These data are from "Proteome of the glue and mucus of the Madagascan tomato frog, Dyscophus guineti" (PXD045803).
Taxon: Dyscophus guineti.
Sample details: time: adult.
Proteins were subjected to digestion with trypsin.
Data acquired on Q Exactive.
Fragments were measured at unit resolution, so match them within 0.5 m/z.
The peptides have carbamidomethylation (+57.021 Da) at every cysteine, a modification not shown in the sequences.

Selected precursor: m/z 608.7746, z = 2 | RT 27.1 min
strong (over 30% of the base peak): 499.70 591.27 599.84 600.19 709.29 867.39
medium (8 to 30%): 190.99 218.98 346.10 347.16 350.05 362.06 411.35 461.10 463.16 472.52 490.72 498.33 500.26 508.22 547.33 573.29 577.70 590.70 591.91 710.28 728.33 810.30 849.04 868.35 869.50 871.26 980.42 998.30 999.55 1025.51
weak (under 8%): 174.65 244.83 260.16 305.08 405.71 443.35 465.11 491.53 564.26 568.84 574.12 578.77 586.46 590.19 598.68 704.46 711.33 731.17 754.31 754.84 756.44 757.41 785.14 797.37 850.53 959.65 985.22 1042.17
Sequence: AFMGTTFDNGR 99%
Modified residues: none; Calculated monoisotopic mass: 1215.5343 Da; Mass error: +0.3 ppm; Intensity explained: 47%; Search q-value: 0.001; Protein: Galectin (A0AAU7BBE0)
Peak assignments:
599.84: precursor-H2O++
499.70: y9++
591.27: b6-H2O+
867.39: y8+
709.29: y6+
190.99: a2+
461.10: y4+
218.98: b2+
350.05: b3+
998.30: y9+
573.29: y10++
868.35: y8+ isotope
810.30: y7+
871.26: b8+
346.10: y3+
508.22: b5+
710.28: y6+ isotope
980.42: y9-H2O+
405.71: y7++
590.19: y5-H2O+
985.22: b9+